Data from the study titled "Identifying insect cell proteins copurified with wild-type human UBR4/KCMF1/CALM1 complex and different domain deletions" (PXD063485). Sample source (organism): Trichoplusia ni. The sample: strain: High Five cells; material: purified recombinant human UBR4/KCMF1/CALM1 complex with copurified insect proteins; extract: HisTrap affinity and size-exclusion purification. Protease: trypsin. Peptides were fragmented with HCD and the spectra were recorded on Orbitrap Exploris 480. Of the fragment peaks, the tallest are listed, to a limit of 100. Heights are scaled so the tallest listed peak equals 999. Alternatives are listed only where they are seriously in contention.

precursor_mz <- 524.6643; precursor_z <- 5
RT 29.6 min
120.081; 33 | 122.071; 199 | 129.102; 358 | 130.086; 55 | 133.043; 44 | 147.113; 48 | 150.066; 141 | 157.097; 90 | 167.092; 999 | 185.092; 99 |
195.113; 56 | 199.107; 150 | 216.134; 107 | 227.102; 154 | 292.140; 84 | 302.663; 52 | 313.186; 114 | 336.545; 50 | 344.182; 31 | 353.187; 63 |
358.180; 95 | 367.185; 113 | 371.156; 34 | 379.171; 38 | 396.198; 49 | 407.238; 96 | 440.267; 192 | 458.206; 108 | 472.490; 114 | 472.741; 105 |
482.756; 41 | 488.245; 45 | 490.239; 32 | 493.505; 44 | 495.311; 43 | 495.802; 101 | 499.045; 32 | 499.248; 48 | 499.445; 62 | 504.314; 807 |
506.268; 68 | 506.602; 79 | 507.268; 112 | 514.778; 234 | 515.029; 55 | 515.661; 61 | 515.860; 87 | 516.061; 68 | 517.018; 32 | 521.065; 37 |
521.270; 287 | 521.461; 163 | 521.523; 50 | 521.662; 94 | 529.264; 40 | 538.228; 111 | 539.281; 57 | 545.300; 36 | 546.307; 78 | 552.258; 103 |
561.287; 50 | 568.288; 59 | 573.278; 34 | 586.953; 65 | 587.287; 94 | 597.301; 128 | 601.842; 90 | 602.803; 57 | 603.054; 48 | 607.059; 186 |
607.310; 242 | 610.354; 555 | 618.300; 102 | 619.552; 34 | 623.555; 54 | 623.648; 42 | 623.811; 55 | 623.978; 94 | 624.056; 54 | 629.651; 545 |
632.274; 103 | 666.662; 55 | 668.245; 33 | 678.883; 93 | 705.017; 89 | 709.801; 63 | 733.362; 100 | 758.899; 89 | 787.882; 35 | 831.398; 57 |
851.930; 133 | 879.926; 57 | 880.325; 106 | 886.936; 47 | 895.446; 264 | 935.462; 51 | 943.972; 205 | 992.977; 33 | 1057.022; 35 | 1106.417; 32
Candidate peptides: {"H(+57.02)PSKPEPSGEC(+57.02)HPDLRLRGHQK": "55%", "(+57.02)-HPSKPEPSGEC(+57.02)HPDLRLRGHQK": "15%", "other": "30%"}
Observed mass: 2618.285 Da
Explained peaks (top candidate): {"y1": 147.113, "y8++": 504.314, "y8+++": 336.545, "y10++": 610.354, "y10+++": 407.238, "y11++": 678.883, "y12++": 758.899, "y12+++": 506.268, "y14++": 851.930, "y14+++": 568.288, "y15++": 895.446, "y15+++": 597.301, "y16++": 943.972, "y16+++": 629.651, "y18++": 1057.022, "y18+++": 705.017, "b2": 292.140, "b3": 379.171, "b4": 507.268, "b5++": 302.663, "b6": 733.362, "b6++": 367.185, "b10++": 552.258, "b11++": 632.274, "b14+++": 538.228, "y1-H2O": 129.102, "y1-NH3": 130.086, "y8-NH3++": 495.802, "y10-NH3++": 601.842, "y15-NH3++": 886.936, "y16-NH3++": 935.462, "b4-NH3": 490.239, "b5-NH3": 587.287, "b6-H2O++": 358.180, "a1": 167.092, "precursor-H2O^5": 521.065, "int PS-CO": 157.097, "int PS": 185.092, "int PE-CO": 199.107, "int SK": 216.134, "int PE": 227.102, "int PSK": 313.186, "int EPSG": 371.156, "int PSKPE": 539.281, "int PSGEC(+57.02)H": 668.245, "imm C(cam)": 133.043, "y12+++ isotope": 506.602}